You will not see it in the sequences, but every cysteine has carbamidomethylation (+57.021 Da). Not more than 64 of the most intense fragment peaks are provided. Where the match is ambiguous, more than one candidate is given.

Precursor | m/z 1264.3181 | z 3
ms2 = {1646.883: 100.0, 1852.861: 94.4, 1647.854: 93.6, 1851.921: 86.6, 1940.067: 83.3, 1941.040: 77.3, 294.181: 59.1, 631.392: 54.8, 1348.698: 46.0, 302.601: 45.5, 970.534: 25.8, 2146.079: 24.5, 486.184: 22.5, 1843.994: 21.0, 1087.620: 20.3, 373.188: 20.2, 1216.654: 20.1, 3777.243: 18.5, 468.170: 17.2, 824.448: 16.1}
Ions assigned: 631.392: y_5, 1087.620: y_9, 1216.654: y_10 +E, 1646.883: y_14, 1940.067: y_17 +PPV, 970.534: y_17²⁺, 1851.921: b_19, 373.188: y_3-NH3, 486.184: b_5-H2O, 294.181: internal-PPV
Best candidate: SEGTEPFQVAAAGGHAEVLPPVPGYLEVELDKLQSR
Posterior probability: 0.60
Alternatives: none
Observed mass: 3789.932 Da

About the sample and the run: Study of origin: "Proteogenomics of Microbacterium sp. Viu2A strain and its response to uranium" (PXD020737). Species: Microbacterium sp. Sample conditions: strain: Viu2A. The enzyme used for digestion was trypsin. The data come from Q Exactive HF.